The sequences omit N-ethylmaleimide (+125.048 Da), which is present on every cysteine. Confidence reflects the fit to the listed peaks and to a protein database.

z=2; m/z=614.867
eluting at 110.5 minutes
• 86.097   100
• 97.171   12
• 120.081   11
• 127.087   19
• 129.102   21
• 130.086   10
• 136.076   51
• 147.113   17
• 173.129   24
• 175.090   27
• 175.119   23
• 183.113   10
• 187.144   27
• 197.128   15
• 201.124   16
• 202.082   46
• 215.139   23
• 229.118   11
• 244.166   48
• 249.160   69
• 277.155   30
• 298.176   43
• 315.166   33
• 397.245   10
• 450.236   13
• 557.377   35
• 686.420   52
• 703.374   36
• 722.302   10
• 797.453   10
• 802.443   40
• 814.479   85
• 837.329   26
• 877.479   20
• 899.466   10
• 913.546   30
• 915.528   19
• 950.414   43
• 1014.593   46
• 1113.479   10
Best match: LTTVQEGIIVR
Confidence: confident
PTMs: none | Molecular formula: C54H97N15O17 | Monoisotopic mass: 1227.7187 Da | Intensity explained: 47% | Backbone bonds with an ion: 6 of 10 | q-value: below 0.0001 | Protein: Putative helicase Ski2 (tst, Q9BI21) | Residues: 1138-1148 | Organism: Drosophila melanogaster | Stretches of unproven order: L1-T2, G7-V10
Identified fragments:
86.097: L/I immonium
173.129: TV-CO internal
175.119: y1
183.113: TV-H2O internal
187.144: a2
197.128: b2-H2O
201.124: TV internal
215.139: b2
298.176: b3-H2O
397.245: b4-H2O
557.377: y5
686.420: y6
797.453: y7-NH3
814.479: y7
913.546: y8
1014.593: y9
Probably co-isolated: LYIDMDAEEK (2+), giving y1 147.113, b2 277.155, y6 722.302, y7 837.329, y8 950.414, y9 1113.479

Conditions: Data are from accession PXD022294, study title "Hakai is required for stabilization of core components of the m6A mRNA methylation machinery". In terms of species, the sample is from Drosophila melanogaster. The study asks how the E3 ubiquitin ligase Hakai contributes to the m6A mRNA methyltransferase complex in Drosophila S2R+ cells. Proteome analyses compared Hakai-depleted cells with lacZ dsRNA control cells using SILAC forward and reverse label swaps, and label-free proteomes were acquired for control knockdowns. Sample details: strain: S2R+; material: cells; genotype: control knockdown (lacZ dsRNA). Peptides were generated by digestion with trypsin. Note that the data were acquired on Q Exactive Plus with HCD fragmentation.